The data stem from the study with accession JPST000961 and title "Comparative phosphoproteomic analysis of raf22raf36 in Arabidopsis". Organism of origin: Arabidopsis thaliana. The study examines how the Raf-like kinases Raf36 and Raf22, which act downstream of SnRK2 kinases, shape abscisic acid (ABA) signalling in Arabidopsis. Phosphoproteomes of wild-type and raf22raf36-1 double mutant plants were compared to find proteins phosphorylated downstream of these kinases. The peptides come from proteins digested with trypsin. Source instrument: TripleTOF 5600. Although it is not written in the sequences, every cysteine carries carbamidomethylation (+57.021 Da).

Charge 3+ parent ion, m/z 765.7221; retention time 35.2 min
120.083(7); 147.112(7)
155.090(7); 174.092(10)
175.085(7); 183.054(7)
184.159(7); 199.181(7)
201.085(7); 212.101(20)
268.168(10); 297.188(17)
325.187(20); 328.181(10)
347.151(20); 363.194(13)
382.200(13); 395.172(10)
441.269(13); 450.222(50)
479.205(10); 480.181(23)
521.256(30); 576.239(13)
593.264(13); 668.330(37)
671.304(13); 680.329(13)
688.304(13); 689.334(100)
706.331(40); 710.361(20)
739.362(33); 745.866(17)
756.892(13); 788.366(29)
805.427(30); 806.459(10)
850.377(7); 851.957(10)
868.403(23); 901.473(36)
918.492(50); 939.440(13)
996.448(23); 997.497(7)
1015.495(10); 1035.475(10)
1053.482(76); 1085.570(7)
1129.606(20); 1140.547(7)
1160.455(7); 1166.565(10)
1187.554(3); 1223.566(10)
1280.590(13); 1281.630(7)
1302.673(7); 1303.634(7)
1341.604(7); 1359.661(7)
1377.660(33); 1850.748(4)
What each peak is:
689.334: y15(2+)
1053.482: y11
450.222: y4
918.492: b8
706.331: b6
668.330: y6
901.473: b8-17
739.362: y7
1377.660: y15
521.256: y5
805.427: b7
788.366: b7-17
868.403: y8
996.448: y10
480.181: b4
1129.606: b11
212.101: internal PGG
325.187: internal LPGG
745.866: y16(2+)
593.264: b5
1280.590: y14
363.194: y3
441.269: internal DLIV
576.239: b5-17
680.329: y15-18(2+)
688.304: b6-18
939.440: y9
479.205: internal SYDL
174.092: a2
268.168: internal LPG
851.957: y18(2+)
1035.475: y11-18
1166.565: y12
1223.566: y13
850.377: y8-18
120.083: immonium F
147.112: y1
201.085: internal AE
997.497: b9-18
1359.661: y15-18
Ranking:
* NSYDLIVLPGGLGGAEAFASSEK, probability 99%
Calculated mass: 2294.1430 Da
Mass error: +0.6 ppm
Share of listed intensity explained: 80%
Precursor neutral mass: 2294.144 Da